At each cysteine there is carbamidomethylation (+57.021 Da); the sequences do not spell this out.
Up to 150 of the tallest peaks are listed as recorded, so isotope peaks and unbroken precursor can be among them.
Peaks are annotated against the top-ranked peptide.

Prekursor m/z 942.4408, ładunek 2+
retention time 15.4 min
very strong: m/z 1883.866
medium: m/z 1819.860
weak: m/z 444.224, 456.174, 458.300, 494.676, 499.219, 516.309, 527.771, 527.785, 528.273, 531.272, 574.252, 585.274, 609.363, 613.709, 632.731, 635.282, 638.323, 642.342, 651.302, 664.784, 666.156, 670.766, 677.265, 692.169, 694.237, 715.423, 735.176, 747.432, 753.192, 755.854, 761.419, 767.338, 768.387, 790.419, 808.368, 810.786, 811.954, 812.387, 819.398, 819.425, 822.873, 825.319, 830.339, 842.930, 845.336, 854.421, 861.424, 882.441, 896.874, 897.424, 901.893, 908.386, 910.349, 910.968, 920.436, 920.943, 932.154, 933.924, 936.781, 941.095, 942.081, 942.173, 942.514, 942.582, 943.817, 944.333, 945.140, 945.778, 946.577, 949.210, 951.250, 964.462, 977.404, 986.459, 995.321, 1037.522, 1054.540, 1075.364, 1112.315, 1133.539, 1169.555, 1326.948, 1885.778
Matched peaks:
444.224  y4
527.771  y10++
528.273  y10++ M+1
768.387  y7-NH3
830.339  b8
882.441  y8
933.924  prec-NH3++
1037.522  y10-NH3
1054.540  y10
1169.555  y11
1883.866  prec
Best hit: GGM[Oxidation]LPQDDTAPGQRPGDR
Confidence: about even, 60%
Measured neutral mass: 1882.867 Da

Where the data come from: The sample was prepared from Caulobacter vibrioides NA1000. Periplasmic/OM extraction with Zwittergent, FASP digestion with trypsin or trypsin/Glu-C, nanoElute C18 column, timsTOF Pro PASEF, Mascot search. Sample details: strain: NA1000; medium: PYE. For digestion, trypsin was used. These spectra were measured on timsTOF Pro.